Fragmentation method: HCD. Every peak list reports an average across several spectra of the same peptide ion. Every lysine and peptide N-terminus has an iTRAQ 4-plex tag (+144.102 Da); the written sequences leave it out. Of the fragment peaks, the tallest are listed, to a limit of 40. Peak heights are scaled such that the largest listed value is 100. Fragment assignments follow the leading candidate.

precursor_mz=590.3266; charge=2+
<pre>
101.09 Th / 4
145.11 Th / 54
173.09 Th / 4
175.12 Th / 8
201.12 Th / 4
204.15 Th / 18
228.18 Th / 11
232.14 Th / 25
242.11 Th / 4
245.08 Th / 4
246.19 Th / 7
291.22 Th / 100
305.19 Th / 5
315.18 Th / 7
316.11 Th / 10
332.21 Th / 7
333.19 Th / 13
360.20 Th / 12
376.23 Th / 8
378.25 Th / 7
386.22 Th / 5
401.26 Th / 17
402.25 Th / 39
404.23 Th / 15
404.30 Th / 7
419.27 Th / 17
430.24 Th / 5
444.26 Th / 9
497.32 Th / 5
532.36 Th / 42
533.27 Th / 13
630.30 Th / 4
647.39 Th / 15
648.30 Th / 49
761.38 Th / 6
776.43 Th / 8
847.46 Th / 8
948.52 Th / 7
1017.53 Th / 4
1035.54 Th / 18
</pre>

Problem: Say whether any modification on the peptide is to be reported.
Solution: No modification to report.

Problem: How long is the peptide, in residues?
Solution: Peptide length = 8 residues.

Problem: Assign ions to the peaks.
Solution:
| m/z | ion |
|---|---|
| 145.11 | cleaved tag |
| 173.09 | int(TA) |
| 204.15 | a1 |
| 232.14 | b1 |
| 245.08 | int(ED) |
| 291.22 | y1 |
| 305.19 | a2 |
| 315.18 | b2-18 |
| 316.11 | int(AED) |
| 333.19 | b2 |
| 376.23 | a3 |
| 386.22 | b3-18 |
| 401.26 | y2-18 |
| 402.25 | y2-17 |
| 404.23 | b3 |
| 419.27 | y2 |
| 532.36 | y3 |
| 533.27 | b4 |
| 647.39 | y4 |
| 648.30 | b5 |
| 761.38 | b6 |
| 776.43 | y5 |
| 847.46 | y6 |
| 948.52 | y7 |

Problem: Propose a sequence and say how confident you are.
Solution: STAEDLQK - 0.99

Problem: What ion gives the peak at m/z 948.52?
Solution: The peak at m/z 948.52 is the ion y7, which here means the last 7 residues (TAEDLQK), charge 1+.

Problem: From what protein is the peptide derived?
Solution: 5-methyltetrahydropteroyltriglutamate--homocysteine methyltransferase 1 (MS1, O50008), residues 29 to 36.

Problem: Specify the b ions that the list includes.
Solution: b1, b2, b3, b4, b5 and b6.